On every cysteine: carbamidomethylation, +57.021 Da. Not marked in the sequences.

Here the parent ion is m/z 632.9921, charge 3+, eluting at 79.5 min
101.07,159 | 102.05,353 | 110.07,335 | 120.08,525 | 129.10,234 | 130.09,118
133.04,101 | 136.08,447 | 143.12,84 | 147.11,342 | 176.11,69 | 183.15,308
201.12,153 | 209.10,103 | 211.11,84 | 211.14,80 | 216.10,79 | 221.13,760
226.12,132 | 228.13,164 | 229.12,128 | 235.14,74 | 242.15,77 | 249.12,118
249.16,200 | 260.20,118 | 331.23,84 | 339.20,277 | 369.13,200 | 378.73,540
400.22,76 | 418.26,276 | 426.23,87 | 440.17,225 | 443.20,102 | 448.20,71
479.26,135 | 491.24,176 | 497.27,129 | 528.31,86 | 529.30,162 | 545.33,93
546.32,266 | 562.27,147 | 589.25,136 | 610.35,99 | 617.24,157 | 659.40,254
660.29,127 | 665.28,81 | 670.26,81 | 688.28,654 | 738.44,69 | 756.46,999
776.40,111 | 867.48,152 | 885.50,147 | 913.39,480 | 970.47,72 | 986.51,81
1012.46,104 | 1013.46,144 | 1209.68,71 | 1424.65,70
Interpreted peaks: imm(Q) = 101.07; imm(E) = 102.05; imm(H) = 110.07; imm(F) = 120.08; y1-H2O = 129.10; y1-NH3 = 130.09; imm(C(cam)) = 133.04; y1 = 147.11; PL-CO internal = 183.15; y4-NH3 2+ = 201.12; AH internal = 209.10; VE-H2O internal = 211.11; PL internal = 211.14; QS internal = 216.10; a2 = 221.13; APG internal = 226.12; GAV internal = 228.13; VE internal = 229.12; LQ internal = 242.15; b2 = 249.12; y2 = 260.20; y3 = 331.23; PLQ internal = 339.20; CAH internal = 369.13; y7 2+ = 378.73; LQSA internal = 400.22; y4 = 418.26; PLQS internal = 426.23; CAHA internal = 440.17; b9-H2O 2+ = 448.20; PLQSA internal = 497.27; y5-NH3 = 529.30; y5 = 546.32; a5 = 589.25; PLQSAL internal = 610.35; b5 = 617.24; y6 = 659.40; a6 = 660.29; b6 = 688.28; y7-H2O = 738.44; y7 = 756.46; y8-H2O = 867.48; y8 = 885.50; b9 = 913.39; b10 = 1012.46; y12 = 1209.68
Proposed peptides:
1) TFCAHAPGAVEPLQSALK (99%)
Mods: only the fixed ones; Elemental formula: C84H133N23O25S; Monoisotopic mass: 1895.9564 Da; Intensity explained: 82%; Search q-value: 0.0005; Measured neutral mass: 1895.954 Da; Stretches of unproven order: T1-F2, C3-H5, P7-A9

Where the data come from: Digestion protease: trypsin. The spectra come from Q Exactive, and fragmentation was by HCD.